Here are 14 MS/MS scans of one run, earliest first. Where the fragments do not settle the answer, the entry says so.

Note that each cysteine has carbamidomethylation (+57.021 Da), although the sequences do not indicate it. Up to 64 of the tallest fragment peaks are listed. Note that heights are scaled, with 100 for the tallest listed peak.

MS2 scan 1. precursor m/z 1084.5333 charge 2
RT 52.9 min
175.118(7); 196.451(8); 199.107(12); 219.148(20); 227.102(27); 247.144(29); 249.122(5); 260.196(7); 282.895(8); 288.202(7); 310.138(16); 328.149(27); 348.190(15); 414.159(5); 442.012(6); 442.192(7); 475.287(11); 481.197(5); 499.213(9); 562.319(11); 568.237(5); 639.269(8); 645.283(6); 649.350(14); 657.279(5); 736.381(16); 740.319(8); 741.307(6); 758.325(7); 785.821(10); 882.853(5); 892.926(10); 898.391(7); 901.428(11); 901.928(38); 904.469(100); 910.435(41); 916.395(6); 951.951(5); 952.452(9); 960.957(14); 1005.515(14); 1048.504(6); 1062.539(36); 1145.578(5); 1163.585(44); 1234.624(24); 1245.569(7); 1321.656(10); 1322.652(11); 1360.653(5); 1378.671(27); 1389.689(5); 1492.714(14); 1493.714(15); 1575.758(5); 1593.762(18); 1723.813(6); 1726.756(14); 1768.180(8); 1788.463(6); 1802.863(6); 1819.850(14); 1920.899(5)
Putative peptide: none found
Measured neutral mass: 2167.052 Da

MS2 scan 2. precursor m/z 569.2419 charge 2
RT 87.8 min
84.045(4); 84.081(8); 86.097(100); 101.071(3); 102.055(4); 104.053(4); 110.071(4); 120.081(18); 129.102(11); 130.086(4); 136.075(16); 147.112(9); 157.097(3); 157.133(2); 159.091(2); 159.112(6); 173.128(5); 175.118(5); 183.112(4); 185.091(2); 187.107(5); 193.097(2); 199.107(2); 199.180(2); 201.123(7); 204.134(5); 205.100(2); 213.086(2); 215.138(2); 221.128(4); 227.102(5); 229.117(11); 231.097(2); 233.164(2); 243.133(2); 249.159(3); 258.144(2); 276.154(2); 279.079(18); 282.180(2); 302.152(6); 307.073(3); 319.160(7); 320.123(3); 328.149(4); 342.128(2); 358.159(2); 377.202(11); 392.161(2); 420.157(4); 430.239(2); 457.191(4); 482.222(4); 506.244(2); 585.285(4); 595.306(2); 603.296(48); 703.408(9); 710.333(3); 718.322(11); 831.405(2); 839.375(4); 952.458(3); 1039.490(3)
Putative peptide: none found
Measured neutral mass: 1136.469 Da

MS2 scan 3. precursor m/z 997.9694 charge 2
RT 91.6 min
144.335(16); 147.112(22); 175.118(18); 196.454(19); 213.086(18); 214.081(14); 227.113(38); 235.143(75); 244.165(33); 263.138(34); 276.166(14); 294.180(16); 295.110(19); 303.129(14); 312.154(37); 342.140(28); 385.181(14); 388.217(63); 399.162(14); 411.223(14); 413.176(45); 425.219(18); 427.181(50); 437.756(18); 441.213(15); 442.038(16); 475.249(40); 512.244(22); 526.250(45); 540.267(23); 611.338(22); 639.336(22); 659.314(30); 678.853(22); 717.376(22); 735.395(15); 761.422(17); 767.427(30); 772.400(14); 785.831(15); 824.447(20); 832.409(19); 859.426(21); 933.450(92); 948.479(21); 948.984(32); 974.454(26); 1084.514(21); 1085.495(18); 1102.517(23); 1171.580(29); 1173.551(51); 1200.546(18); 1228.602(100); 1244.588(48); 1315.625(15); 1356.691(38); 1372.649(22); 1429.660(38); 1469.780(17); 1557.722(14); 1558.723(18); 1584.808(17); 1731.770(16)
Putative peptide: none found
Measured neutral mass: 1993.924 Da
A peptide near this m/z would explain some peaks: VPDVDIKGPEIDIESPSGK, charge 2, m/z 998.02; its peaks: y1+ 147.112, b3+ 312.154, y4+ 388.217, b4+ 411.223, y5+ 475.249, b5+ 526.250, b6+ 639.336, y7+ 717.376, b7+ 767.427, b8+ 824.447, y8+ 832.409, y11+ 1171.580, y12+ 1228.602, y14+ 1469.780, y15+ 1584.808

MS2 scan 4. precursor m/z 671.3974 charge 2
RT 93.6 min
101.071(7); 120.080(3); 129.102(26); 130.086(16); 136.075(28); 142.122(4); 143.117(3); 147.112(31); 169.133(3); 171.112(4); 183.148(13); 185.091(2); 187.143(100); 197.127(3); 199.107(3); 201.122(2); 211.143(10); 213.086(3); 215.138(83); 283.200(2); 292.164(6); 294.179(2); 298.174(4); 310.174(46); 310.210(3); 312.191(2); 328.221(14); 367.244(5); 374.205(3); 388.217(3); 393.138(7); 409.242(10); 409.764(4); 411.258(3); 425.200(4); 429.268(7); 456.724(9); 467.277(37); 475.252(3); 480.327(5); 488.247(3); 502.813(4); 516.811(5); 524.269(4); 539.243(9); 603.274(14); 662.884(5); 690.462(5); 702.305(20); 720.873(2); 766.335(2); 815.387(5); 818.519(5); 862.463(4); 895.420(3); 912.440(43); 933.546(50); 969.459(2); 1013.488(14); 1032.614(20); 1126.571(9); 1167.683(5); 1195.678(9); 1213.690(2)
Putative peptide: unassigned
Measured neutral mass: 1340.780 Da
A peptide near this m/z would explain some peaks: TLLTPIYNDYK, charge 2, m/z 670.86; its peaks: y1+ 147.112, b2+ 215.138, y2+ 310.174, b3+ 328.221, y3+ 425.200, b4+ 429.268, y4+ 539.243, y5+ 702.305, y7+ 912.440, y8+ 1013.488, y9+ 1126.571

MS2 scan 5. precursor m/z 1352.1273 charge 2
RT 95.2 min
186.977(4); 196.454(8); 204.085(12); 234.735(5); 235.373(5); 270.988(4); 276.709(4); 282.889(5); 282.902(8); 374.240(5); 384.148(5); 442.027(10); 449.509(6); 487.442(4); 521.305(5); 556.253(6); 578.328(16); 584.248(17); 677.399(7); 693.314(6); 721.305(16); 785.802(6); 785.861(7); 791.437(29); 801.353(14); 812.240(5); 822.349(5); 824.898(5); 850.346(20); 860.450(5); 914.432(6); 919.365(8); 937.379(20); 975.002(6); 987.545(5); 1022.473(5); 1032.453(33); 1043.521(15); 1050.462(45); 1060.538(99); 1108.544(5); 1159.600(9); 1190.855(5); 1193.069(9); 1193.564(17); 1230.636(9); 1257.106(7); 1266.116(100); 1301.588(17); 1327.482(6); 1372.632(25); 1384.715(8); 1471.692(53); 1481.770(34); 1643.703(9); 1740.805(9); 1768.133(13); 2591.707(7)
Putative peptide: not identified
Measured neutral mass: 2702.240 Da

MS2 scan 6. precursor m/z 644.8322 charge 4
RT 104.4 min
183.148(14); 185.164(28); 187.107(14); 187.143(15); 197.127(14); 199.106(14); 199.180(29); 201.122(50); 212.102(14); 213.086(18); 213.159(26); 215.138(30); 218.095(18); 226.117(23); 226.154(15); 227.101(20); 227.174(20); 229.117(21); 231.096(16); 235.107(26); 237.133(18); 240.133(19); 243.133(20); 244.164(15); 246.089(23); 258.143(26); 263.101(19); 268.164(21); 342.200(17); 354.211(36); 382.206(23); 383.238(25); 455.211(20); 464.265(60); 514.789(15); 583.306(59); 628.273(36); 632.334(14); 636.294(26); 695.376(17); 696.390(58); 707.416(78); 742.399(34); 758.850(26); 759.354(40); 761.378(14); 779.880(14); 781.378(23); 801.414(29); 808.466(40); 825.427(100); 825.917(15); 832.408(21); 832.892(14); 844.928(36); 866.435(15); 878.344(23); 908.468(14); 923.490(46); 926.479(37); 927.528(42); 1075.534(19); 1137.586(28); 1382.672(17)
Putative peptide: unidentified
Measured neutral mass: 2575.300 Da

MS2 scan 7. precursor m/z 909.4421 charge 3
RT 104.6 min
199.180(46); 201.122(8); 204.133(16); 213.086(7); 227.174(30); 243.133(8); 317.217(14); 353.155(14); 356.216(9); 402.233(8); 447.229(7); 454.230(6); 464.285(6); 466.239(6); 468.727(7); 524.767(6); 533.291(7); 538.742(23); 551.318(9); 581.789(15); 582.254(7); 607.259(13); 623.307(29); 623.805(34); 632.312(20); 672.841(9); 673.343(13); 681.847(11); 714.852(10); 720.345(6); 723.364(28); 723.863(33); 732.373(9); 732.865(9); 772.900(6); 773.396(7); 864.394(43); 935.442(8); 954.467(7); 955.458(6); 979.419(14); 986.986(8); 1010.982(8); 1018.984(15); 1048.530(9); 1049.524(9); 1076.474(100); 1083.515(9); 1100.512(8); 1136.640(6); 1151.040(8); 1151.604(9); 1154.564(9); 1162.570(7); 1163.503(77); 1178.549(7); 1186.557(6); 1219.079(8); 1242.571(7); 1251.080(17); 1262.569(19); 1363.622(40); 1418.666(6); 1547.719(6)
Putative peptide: no confident match
Measured neutral mass: 2725.304 Da

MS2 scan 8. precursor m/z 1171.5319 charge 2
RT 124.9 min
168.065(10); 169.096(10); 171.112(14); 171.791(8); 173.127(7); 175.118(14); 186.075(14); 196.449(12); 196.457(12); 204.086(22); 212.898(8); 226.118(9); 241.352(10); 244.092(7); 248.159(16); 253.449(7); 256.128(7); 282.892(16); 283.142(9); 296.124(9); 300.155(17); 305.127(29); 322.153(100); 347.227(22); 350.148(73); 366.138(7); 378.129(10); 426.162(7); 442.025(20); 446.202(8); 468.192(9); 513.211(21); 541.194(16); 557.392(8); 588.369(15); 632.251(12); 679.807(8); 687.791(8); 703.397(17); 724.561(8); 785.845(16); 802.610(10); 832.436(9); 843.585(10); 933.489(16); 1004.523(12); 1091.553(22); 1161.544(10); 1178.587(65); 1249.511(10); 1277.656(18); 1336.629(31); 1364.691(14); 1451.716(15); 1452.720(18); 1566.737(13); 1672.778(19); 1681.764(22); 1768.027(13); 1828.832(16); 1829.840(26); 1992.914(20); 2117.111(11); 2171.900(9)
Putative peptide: unassigned
Measured neutral mass: 2341.049 Da

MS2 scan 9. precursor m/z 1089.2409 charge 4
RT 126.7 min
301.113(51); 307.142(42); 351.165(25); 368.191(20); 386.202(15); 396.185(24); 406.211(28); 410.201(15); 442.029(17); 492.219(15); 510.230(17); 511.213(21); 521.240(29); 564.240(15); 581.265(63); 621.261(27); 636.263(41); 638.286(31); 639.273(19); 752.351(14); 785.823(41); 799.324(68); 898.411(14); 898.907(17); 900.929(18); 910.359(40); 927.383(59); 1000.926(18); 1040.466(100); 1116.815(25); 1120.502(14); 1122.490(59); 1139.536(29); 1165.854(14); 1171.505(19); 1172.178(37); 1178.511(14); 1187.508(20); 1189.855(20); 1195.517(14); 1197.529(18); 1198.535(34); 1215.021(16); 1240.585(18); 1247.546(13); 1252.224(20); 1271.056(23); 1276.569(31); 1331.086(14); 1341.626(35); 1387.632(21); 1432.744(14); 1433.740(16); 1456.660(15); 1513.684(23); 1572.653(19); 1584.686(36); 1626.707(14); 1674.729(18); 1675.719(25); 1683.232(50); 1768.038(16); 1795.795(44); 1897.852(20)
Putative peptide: no reliable match
Measured neutral mass: 4352.934 Da

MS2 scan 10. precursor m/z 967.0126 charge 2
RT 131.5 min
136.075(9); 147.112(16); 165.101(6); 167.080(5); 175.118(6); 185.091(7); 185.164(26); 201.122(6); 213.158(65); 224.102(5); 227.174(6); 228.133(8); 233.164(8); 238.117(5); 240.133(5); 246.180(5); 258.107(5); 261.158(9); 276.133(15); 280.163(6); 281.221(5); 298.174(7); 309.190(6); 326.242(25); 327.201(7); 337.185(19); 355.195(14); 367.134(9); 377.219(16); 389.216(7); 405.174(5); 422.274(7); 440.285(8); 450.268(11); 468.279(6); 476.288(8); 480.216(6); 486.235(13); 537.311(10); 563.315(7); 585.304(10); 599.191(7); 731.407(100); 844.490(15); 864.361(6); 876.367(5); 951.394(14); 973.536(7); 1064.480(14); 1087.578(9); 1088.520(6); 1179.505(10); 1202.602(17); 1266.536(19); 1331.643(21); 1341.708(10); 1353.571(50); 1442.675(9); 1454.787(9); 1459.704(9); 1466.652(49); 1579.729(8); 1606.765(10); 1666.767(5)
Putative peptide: unidentified
Measured neutral mass: 1932.011 Da

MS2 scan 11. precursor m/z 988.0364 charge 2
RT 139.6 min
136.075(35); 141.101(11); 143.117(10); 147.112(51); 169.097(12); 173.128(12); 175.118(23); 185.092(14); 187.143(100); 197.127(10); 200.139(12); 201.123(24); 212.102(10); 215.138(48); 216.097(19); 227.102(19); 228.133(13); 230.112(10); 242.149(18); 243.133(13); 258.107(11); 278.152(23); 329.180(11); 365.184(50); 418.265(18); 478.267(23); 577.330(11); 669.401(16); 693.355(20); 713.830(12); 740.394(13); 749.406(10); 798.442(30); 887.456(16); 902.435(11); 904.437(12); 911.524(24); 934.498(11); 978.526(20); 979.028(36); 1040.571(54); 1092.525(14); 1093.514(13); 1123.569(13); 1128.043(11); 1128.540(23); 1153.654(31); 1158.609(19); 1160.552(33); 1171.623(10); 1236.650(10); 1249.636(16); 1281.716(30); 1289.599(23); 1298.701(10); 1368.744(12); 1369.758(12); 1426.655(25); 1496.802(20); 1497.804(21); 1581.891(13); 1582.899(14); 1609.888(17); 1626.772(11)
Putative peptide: no confident match
Measured neutral mass: 1974.058 Da

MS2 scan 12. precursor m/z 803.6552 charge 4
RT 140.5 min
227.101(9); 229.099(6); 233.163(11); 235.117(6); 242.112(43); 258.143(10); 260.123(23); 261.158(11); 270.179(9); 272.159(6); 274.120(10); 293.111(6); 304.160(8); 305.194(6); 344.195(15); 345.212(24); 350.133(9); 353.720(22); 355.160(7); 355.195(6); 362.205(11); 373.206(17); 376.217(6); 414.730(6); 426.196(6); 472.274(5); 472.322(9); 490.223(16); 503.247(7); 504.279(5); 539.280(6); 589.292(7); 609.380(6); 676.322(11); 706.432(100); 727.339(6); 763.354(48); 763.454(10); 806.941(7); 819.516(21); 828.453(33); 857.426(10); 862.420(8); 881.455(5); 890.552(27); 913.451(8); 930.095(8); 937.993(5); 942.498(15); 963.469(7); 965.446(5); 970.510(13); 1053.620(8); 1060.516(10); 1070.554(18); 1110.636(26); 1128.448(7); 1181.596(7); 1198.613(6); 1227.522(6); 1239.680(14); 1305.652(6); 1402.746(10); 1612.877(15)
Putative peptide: none found
Measured neutral mass: 3210.592 Da

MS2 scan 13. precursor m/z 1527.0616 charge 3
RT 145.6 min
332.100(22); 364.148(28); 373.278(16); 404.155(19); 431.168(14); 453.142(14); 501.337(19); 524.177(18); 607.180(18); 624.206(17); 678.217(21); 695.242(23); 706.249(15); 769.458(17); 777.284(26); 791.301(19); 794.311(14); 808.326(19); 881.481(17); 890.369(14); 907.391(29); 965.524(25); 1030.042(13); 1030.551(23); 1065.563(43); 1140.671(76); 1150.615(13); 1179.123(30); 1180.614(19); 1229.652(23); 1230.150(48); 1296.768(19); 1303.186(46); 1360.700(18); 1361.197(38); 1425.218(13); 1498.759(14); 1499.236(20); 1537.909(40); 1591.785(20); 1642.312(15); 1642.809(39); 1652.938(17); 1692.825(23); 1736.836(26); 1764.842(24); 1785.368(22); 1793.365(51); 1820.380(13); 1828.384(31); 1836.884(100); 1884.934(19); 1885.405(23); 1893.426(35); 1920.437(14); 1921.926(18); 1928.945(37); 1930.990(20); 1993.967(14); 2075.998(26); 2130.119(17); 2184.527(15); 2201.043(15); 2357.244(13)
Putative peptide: unassigned
Measured neutral mass: 4578.163 Da

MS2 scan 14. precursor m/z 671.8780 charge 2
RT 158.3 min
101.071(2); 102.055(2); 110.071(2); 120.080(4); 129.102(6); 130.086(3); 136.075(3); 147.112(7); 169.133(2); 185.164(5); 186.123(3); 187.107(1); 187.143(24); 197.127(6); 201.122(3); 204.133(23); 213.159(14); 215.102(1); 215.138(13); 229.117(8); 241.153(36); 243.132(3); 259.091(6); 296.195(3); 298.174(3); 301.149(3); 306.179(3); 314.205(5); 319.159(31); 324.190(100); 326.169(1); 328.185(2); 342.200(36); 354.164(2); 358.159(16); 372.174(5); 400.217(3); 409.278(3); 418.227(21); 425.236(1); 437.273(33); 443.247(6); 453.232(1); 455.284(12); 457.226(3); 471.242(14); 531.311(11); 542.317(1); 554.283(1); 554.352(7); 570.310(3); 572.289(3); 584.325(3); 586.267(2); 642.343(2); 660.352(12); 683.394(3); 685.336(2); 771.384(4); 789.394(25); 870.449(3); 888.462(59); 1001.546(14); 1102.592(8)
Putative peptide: no reliable match
Measured neutral mass: 1341.741 Da

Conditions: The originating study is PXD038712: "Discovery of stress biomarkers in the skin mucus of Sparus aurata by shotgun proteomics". Species of origin: Sparus aurata. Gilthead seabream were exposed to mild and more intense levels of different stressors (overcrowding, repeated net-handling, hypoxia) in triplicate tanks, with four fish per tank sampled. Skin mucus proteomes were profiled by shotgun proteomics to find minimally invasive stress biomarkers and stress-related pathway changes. Recorded for this sample: material: skin mucus; treatment: hypoxia. The peptides result from digestion with trypsin. Instrument of acquisition: Q Exactive.